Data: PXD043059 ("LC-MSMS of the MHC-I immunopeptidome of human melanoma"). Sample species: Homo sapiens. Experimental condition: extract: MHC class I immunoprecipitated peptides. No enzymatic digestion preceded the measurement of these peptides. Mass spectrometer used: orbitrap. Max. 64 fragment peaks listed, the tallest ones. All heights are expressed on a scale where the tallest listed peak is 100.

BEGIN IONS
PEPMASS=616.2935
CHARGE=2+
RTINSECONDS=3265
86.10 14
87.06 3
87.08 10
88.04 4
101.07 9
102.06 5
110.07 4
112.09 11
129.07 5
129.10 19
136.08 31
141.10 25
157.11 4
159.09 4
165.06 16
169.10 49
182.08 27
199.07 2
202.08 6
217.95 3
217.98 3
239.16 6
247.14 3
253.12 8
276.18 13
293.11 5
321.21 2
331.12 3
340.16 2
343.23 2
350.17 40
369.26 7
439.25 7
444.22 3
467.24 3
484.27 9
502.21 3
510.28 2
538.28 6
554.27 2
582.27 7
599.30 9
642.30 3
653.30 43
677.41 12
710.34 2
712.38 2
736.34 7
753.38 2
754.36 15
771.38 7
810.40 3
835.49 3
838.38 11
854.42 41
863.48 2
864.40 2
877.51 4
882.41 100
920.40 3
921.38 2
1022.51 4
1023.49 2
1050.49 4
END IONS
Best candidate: RYFADTQPAY 0.99
PTMs: none
Monoisotopic mass: 1230.5669 Da
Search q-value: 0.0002
From protein: Volume-regulated anion channel subunit LRRC8A (LRRC8A, Q8IWT6)
Location: 8-17
Taxon: Homo sapiens
Neutral mass: 1230.572 Da
Fragment assignments: 88.04 is immonium D, 101.07 is immonium Q, 112.09 is immonium R-NH3, 136.08 is immonium Y, 141.10 is PA-CO internal, 169.10 is PA internal, 182.08 is y1, 253.12 is y2, 350.17 is y3, 439.25 is a3, 467.24 is b3, 510.28 is a4, 538.28 is b4, 653.30 is b5, 736.34 is b6-H2O, 754.36 is b6, 854.42 is a7, 864.40 is b7-H2O, 882.41 is b7, 1022.51 is a9, 1050.49 is b9